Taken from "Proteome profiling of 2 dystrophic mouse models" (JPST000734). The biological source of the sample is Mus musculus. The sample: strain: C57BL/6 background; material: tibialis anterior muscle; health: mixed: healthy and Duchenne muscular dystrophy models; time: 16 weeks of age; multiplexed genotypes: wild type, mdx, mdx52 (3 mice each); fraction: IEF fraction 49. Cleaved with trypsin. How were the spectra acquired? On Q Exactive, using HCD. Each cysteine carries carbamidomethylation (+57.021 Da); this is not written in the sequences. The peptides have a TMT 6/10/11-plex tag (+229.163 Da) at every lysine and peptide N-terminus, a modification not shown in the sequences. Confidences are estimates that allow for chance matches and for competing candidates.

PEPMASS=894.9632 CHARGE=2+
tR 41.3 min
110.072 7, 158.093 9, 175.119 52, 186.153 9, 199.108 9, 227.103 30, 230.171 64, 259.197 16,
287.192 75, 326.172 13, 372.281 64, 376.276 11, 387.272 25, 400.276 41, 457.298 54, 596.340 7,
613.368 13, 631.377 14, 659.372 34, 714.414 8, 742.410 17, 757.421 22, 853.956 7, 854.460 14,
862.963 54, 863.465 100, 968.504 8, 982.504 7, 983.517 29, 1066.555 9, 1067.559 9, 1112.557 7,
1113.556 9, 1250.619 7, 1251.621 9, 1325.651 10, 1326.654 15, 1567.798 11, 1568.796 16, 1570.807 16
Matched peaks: 175.119 is y1, 387.272 is y3, 613.368 is y5, 757.421 is y7, 983.517 is y9, 287.192 is b1, 400.276 is b2, 457.298 is b3, 659.372 is b4, 158.093 is y1-NH3, 596.340 is y5-NH3, 1066.555 is y10-CH4SO, 1325.651 is y12-CH4SO, 742.410 is b5-CH4SO, 968.504 is b7-CH4SO, 1112.557 is b9-CH4SO, 259.197 is a1, 372.281 is a2, 631.377 is a4, 862.963 is p-CH4SO^2+, 199.108 is internal-PE-CO, 227.103 is internal-PE, 326.172 is internal-PEV, 230.171 is intact tag, 863.465 is p-CH4SO^2+ isotope, 1067.559 is y10-CH4SO isotope, 1113.556 is b9-CH4SO isotope, 1326.654 is y12-CH4SO isotope
ID: GIGW(ox)M(ox)PEGSPEVLR [good, 90%]
Modifications: oxidation on W4 and oxidation on M5 | Calculated mass: 1787.9079 Da | Share of listed intensity explained: 87% | Bond coverage: 9 of 13 | Organism: Mus musculus | Neutral mass: 1787.912 Da | Residues the ladder does not order: P6-E7, G8-S9, P10-E11, V12-L13